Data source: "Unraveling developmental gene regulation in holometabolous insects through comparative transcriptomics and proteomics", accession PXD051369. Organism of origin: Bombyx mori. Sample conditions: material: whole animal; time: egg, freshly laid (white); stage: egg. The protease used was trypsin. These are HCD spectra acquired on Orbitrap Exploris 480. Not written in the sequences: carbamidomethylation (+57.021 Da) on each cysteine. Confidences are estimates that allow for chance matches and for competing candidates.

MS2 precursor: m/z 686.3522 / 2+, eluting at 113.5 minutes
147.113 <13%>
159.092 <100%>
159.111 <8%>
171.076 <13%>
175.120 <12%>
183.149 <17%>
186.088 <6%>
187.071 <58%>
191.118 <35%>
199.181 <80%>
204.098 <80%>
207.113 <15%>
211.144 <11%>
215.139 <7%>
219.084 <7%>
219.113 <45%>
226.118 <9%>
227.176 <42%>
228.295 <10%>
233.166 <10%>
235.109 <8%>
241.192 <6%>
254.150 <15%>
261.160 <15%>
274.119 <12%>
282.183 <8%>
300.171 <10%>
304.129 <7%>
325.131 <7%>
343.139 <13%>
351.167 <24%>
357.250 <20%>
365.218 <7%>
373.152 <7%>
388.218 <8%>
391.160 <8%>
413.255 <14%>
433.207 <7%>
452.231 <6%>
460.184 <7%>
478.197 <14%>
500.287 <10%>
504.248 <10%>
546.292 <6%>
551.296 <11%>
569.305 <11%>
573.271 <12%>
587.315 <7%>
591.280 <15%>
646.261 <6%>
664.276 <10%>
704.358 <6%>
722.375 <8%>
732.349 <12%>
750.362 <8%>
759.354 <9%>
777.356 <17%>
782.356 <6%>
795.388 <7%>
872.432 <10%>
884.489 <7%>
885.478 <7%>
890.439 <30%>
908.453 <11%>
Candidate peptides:
- LIWSSYGTIFAN: 99%
Modifications: none
Explained intensity: 58%
Bonds covered: 7 of 11
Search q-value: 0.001
Protein: Uncharacterized protein (A0A8R2R7P3)
Position in protein: 513-524
Protein's organism: Bombyx mori
Residues the ladder does not order: Y6-T8, A11-N12
Assignments: 159.092 W immonium, 186.088 y2-H2O, 187.071 y2-NH3, 191.118 int. FA-CO, 199.181 a2, 204.098 y2, 215.139 int. TI, 219.113 int. FA, 227.176 b2, 233.166 int. IF-CO, 261.160 int. IF, 274.119 int. WS, 300.171 int. IW, 351.167 y3, 413.255 b3, 500.287 b4, 569.305 b5-H2O, 587.315 b5, 890.439 b8-H2O, 908.453 b8